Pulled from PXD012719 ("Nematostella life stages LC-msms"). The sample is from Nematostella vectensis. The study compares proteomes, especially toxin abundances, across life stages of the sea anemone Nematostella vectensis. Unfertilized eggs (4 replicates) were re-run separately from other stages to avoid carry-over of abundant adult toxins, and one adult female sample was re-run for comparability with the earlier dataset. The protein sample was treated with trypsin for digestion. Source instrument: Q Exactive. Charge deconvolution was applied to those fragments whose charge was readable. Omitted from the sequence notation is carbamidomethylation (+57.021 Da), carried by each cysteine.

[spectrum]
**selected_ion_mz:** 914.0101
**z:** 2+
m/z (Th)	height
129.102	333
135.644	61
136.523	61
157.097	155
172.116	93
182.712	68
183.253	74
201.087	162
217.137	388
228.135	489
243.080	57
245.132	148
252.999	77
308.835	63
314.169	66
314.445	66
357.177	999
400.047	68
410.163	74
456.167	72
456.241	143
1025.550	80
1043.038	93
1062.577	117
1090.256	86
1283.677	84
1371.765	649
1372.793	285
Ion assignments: 228.14 b2; 357.18 b3; 456.24 b4; 1371.77 y12
Best candidate: NIEVLVYGPPRVDLSR
Est. probability: 0.60
Measured neutral mass: 1826.006 Da